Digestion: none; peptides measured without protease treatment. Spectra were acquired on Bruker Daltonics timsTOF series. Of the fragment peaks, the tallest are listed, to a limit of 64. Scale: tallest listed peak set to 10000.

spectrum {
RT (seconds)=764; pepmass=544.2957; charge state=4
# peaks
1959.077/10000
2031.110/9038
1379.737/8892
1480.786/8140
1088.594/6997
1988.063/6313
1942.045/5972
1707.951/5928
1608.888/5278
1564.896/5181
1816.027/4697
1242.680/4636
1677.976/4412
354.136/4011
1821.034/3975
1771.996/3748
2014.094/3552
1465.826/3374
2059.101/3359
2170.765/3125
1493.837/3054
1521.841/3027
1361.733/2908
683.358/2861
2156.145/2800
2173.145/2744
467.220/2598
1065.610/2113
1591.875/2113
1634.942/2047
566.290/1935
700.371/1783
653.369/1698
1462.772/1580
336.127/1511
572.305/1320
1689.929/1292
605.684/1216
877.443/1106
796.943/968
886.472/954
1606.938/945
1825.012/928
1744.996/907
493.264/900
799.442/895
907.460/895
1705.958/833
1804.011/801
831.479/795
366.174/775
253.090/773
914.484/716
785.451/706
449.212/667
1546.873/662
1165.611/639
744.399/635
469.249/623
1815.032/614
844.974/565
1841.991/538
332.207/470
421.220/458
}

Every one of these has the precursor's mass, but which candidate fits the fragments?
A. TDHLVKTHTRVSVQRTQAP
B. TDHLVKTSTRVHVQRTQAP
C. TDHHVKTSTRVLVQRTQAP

A, TDHLVKTHTRVSVQRTQAP. Totals of matched b and y ions: 17 for A, 14 for B and 8 for C.

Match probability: 0.99
Peak annotations: 572.305 [y5], 700.371 [y6 +Q], 799.442 [y7 +V], 886.472 [y8 +S], 493.264 [y9^2 +V], 1242.680 [y11 +TR], 1379.737 [y12 +H], 1480.786 [y13 +T], 1608.888 [y14 +K], 1707.951 [y15 +V], 1821.034 [y16 +L], 653.369 [y17^3 +H], 354.136 [b3 +TDH], 467.220 [b4 +L], 566.290 [b5 +V], 1988.063 [b17], 2059.101 [b18 +A], 1361.733 [y12-H2O], 1462.772 [y13-H2O], 1591.875 [y14-NH3], 1689.929 [y15-H2O], 1804.011 [y16-NH3], 336.127 [b3-H2O], 449.212 [b4-H2O], 914.484 [b8-H2O], 1841.991 [b16-H2O], 2031.110 [a18], 253.090 [DH internal], 366.174 [DHL internal]